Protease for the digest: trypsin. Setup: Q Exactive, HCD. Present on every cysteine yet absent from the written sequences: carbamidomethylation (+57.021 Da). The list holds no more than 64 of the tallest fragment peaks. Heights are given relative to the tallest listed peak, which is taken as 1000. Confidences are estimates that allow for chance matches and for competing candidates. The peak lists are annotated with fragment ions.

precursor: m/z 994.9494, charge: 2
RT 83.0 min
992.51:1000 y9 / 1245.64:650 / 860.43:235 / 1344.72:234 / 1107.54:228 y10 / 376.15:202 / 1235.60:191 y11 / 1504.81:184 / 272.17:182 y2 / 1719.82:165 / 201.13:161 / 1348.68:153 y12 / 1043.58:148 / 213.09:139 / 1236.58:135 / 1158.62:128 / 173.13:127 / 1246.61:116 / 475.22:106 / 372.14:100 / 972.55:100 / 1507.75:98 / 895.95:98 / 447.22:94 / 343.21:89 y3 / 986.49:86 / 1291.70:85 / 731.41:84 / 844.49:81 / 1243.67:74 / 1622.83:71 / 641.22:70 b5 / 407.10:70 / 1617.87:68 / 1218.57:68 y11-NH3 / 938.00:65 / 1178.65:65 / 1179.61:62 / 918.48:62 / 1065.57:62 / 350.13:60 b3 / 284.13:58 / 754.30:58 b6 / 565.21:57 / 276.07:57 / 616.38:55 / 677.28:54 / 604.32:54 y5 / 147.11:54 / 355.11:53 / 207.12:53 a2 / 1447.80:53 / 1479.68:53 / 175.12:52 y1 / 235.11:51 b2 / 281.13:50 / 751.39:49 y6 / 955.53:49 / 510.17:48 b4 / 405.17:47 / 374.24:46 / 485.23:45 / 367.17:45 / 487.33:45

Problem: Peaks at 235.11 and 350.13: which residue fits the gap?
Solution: The spacing comes out at 115.02. That corresponds to aspartate (D), residue mass 115.03.

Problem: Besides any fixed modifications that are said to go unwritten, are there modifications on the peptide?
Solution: No, none to report.

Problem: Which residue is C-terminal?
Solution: That is arginine (R).

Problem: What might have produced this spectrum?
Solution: AYDCMLQDPGSFNFAPR
Posterior probability: 0.99

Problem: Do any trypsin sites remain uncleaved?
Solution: Missed cleavages: none.